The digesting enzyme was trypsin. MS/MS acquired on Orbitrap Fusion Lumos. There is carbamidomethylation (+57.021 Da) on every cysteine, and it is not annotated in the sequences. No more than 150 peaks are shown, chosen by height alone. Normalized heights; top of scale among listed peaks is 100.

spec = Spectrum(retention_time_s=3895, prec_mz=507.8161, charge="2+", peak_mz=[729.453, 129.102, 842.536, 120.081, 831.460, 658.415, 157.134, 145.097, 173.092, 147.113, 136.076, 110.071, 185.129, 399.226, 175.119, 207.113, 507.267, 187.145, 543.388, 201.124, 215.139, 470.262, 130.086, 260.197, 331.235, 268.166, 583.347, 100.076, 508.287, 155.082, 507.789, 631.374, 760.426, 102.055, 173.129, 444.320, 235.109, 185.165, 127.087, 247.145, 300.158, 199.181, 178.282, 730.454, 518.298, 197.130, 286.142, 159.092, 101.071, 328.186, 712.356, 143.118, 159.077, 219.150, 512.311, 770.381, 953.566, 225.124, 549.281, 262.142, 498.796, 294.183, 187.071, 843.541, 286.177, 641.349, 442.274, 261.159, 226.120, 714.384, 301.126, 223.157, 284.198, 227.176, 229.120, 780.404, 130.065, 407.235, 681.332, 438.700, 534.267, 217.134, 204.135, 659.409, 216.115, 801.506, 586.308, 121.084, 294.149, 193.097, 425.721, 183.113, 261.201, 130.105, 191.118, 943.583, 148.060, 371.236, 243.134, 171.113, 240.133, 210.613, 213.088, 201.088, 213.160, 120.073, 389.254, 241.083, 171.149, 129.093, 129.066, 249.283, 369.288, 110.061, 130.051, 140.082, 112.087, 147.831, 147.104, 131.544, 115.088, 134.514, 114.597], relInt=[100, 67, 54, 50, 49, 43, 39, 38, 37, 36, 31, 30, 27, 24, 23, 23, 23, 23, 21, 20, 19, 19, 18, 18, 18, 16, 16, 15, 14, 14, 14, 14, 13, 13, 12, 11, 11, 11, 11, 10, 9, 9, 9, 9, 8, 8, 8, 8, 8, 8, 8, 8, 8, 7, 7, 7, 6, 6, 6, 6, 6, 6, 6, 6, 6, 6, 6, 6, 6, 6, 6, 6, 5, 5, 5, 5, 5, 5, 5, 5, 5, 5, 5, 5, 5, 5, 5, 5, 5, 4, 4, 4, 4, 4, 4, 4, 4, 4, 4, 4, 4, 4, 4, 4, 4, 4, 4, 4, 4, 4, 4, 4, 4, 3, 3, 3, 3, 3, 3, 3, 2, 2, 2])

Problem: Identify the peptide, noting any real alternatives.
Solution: ATLADVLALK
ID confidence: very strong, 99%
Competing matches: none in contention

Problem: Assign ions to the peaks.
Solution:
y1-H2O: 129.10
y1-NH3: 130.09
a2: 145.10
y1: 147.11
b2-H2O: 155.08
b2: 173.09
y2: 260.20
y2 isotope: 261.20
b3-H2O: 268.17
internal VLA: 284.20
internal ADV: 286.14
b3: 286.18
internal LAD: 300.16
internal DVL: 328.19
y3: 331.24
internal LADV: 399.23
y4: 444.32
y5: 543.39
y6: 658.42
y7: 729.45
y7 isotope: 730.45
y8: 842.54
y8 isotope: 843.54
y9: 943.58

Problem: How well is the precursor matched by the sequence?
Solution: m/z (calc) = 507.8133; error = +5.5 ppm.

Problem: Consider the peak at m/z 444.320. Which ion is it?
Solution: m/z 444.320 corresponds to y4, i.e. the last 4 residues (LALK), charge 1+.

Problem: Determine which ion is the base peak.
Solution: The annotation at m/z 729.453 is y7, which stands for the last 7 residues (ADVLALK), charge 1+.